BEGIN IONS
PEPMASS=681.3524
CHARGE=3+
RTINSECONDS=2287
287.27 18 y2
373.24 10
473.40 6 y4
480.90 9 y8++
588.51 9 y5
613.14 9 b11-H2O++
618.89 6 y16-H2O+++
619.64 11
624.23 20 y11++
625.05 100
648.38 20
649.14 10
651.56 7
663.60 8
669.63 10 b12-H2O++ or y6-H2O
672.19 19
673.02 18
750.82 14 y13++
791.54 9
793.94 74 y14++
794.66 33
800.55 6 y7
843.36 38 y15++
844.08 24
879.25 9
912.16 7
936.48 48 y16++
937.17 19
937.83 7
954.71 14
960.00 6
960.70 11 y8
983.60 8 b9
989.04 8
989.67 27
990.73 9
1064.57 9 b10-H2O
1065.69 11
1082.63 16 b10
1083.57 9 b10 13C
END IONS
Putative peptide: VAWVSHDSTVC(cam)LVDADK(+6)K(+6)
Confidence in the match: very high
PTMs: carbamidomethylation on C11, a heavy SILAC label on K17 and a heavy SILAC label on K18; Elemental formula: C76[13C]12H140N24O29S; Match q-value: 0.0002; Order taken from the database: V1-A2, H6-D7, S8-T9, L12-V13, A15-D16

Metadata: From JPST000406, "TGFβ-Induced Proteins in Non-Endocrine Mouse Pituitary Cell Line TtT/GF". Derived from Mus musculus. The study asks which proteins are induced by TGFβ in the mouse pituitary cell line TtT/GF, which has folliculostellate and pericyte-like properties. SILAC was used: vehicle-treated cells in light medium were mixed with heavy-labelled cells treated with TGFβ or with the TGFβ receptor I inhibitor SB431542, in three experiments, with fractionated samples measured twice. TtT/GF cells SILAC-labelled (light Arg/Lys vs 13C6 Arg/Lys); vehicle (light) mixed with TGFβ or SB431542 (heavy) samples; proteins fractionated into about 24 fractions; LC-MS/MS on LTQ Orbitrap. Sample conditions: strain: TtT/GF; material: cultured cells; silac mix: vehicle (light) and TGFβ (heavy); fraction: fraction 9. The proteins underwent trypsin digestion. Instrument for these spectra: LTQ Orbitrap. Expect fragment mass errors of up to 0.5 m/z.